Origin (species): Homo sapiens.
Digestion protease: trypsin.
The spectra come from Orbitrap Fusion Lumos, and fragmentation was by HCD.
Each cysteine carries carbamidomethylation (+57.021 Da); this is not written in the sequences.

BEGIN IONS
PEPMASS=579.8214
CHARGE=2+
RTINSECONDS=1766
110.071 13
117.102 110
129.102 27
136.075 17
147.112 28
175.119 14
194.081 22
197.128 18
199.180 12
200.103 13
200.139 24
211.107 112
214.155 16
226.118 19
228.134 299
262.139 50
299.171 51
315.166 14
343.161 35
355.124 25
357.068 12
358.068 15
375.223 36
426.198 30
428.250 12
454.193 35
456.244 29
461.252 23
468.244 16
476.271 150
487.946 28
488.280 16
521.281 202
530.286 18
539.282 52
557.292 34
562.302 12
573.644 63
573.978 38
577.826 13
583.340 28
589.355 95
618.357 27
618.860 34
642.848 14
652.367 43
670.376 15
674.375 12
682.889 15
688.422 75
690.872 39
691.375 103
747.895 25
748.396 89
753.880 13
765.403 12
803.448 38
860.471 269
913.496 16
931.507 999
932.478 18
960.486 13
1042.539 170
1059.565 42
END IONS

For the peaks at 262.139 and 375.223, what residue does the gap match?
The separation is 113.084, consistent with leucine or isoleucine (L/I) at residue mass 113.084.

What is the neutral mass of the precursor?
That works out to 1157.628 Da: (m/z − 1.00728) × 2.

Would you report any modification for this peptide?
No modifications to list.

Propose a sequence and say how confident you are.
VQAGDVITIDK 99%

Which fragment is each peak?
- 147.112: y1
- 262.139: y2
- 375.223: y3
- 476.271: y4
- 589.355: y5
- 688.422: y6
- 803.448: y7
- 860.471: y8
- 931.507: y9
- 1059.565: y10
- 530.286: y10++
- 228.134: b2
- 299.171: b3
- 129.102: y1-H2O
- 913.496: y9-H2O
- 1042.539: y10-NH3
- 521.281: y10-H2O++
- 211.107: b2-NH3
- 454.193: b5-NH3
- 200.139: a2
- 200.103: internal QA
- 343.161: internal AGDV

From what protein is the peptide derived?
RuvB-like 2 (RUVBL2, Q9Y230), residues 187 to 197.

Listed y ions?
y1, y2, y3, y4, y5, y6, y7, y8, y9 and y10.